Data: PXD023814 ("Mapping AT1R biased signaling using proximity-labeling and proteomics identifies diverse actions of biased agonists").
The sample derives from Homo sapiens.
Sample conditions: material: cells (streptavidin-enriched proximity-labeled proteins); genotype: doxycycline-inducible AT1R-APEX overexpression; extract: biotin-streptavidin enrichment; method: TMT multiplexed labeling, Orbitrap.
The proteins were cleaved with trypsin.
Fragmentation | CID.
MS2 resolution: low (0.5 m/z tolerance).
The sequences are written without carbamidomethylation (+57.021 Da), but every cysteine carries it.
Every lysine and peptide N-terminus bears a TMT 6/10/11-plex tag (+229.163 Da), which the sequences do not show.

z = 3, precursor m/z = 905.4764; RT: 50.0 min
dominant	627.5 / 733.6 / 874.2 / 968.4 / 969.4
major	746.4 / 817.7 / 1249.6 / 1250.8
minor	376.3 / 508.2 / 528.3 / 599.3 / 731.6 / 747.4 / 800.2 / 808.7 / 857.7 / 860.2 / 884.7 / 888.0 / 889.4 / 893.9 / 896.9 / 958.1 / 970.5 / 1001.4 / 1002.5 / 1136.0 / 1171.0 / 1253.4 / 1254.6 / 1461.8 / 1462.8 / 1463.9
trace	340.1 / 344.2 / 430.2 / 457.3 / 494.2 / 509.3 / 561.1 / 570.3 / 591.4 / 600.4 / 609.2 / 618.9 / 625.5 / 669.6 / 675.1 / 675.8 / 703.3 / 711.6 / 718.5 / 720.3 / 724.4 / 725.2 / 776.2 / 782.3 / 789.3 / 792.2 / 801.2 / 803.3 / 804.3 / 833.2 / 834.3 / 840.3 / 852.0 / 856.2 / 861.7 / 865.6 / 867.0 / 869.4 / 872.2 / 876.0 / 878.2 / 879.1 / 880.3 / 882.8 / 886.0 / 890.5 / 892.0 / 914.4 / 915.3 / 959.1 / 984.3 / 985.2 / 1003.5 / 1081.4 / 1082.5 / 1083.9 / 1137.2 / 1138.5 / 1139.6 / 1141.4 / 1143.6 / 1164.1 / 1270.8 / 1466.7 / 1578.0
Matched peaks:
430.2 y4+
703.3 y7+
968.4 y10+
1081.4 y11+
1249.6 y13+
1461.8 y15+
344.2 b1+
457.3 b2+
528.3 b3+
599.3 b4+
746.4 b5+
914.4 b7+
1001.4 b8+
1138.5 b9+
1253.4 b10+
627.5 b10++
733.6 b12++
817.7 b14++
874.2 b15++
958.1 b17++
600.4 b4+ iso1
747.4 b5+ iso1
969.4 y10+ iso1
1002.5 b8+ iso1
1139.6 b9+ iso1
1254.6 b10+ iso1
Sequence: NLAAFPASHDPDPAIPAPTATPSAR - high
Formula: C118[13C]4H189N32[15N]O37 | Monoisotopic mass: 2713.4027 Da | Precursor mass error: +1.7 ppm | Explained intensity: 62% | Precursor neutral mass: 2713.407 Da | Stretches of unproven order: P6-A7, P11-D12, P13-A14, P16-A17, T19-T21, P22-R25